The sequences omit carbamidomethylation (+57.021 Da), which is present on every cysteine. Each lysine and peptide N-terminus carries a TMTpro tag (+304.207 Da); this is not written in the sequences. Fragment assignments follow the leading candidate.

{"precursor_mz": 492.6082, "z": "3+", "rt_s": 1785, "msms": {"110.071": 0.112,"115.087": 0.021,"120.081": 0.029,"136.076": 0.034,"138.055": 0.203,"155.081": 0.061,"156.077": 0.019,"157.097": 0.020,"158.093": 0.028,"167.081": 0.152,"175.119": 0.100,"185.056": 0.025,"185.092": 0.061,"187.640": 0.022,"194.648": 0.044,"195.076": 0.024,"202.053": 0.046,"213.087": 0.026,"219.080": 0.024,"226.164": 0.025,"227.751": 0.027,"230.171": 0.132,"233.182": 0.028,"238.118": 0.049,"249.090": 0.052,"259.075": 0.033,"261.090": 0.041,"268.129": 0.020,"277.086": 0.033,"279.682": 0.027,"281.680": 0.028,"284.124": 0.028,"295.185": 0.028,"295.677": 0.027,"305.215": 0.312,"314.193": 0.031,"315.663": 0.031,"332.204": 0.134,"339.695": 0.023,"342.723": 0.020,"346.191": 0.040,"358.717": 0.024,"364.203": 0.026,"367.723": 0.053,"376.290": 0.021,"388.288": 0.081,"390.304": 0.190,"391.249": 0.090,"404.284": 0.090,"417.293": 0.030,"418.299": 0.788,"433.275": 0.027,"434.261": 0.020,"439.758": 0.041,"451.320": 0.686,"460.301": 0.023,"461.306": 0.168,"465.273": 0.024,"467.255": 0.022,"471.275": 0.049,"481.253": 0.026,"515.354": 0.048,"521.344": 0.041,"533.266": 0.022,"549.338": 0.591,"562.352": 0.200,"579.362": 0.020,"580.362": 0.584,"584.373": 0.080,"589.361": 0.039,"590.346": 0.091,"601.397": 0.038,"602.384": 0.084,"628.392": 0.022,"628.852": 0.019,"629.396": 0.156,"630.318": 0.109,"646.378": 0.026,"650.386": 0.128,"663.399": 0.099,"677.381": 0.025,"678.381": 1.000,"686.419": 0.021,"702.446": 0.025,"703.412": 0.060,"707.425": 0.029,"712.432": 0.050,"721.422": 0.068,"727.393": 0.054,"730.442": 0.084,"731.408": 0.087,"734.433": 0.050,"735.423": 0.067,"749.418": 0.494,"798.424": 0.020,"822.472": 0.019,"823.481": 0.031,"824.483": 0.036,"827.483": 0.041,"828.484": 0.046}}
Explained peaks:
- y1, 451.320
- y1²⁺, 226.164
- y2, 580.362
- y3, 727.393
- y3²⁺, 364.203
- b1, 418.299
- b2, 549.338
- b3, 678.381
- b4, 749.418
- y2-H2O, 562.352
- y2-H2O²⁺, 281.680
- y3-CH4SO, 663.399
- y3-CH4SO²⁺, 332.204
- y4-CH4SO, 734.433
- b4-H2O, 731.408
- a1, 390.304
- a2, 521.344
- a3, 650.386
- a4, 721.422
- precursor-CH4SO³⁺, 471.275
- internal AM(+15.99), 219.080
- internal M(+15.99)E-CO, 249.090
- internal M(+15.99)E-H2O, 259.075
- internal ME, 261.090
- internal M(+15.99)E, 277.086
- tag ion, 305.215
Possible identities:
- IMEAM(+15.99)EK 99%
PTMs: oxidation on M5
Elemental formula: C51[13C]14H112N10[15N]4O19S2
Matched intensity: 62%
Bonds covered: 6 of 6
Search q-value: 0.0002
Order not fixed by the main ion series: none

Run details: The analysed material came from Homo sapiens. Experimental condition: material: cells. Protease used: trypsin. The experiment used HCD for fragmentation.